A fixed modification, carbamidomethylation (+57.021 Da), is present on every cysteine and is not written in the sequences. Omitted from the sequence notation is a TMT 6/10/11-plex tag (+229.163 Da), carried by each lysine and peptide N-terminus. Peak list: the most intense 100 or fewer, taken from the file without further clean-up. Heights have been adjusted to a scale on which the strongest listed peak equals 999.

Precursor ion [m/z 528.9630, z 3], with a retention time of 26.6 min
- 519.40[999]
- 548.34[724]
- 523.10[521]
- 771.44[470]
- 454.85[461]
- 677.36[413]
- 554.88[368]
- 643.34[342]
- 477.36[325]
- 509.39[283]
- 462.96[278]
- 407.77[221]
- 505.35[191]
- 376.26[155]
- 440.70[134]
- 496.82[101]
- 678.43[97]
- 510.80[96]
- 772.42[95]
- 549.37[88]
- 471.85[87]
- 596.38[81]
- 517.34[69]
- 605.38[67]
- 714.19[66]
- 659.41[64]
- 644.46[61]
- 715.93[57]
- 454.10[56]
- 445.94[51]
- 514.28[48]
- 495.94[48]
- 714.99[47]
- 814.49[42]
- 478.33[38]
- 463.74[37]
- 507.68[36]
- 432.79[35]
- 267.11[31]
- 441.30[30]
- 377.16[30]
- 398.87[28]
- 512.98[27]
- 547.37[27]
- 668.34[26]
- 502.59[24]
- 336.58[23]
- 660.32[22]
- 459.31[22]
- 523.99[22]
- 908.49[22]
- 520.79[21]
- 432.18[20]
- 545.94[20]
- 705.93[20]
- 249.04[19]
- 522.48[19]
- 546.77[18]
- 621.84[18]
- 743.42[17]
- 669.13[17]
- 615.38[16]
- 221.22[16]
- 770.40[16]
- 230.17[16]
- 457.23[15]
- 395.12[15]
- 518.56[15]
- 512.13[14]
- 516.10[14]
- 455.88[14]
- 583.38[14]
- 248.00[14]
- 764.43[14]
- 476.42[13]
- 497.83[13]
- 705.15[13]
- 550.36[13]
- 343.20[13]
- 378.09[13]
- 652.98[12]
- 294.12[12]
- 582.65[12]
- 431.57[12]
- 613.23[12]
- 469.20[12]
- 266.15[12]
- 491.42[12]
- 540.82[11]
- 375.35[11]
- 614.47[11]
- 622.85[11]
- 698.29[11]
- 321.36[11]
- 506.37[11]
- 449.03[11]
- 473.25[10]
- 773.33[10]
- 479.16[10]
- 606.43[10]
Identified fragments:
- 376.26: y1
- 477.36: y2
- 548.34: y3
- 677.36: y4
- 814.49: y5
- 407.77: y5++
- 471.85: y6++
- 514.28: b3
- 643.34: b4
- 771.44: b5
- 908.49: b6
- 454.85: b6++
- 519.40: b7++
- 554.88: b8++
- 605.38: b9++
- 459.31: y2-H2O
- 659.41: y4-H2O
- 462.96: y6-H2O++
- 596.38: b9-H2O++
- 523.10: parent-H2O+++
- 478.33: y2 isotope
- 549.37: y3 isotope
- 644.46: b4 isotope
- 678.43: y4 isotope
- 772.42: b5 isotope
Candidates, best first:
  LNGEQHEATK (confident, 99%)
Modifications: only the fixed ones
Bond coverage: 7 of 9
Protein: Tetratricopeptide repeat protein 21B (TTC21B, Q7Z4L5)
Location: 629-638
Protein's organism: Homo sapiens

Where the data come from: Sample source (organism): Homo sapiens. Sample details: fraction: 17. Protease: trypsin. Fragmentation by CID; spectra measured on Orbitrap Fusion Lumos. MS2 resolution: low (0.5 m/z tolerance).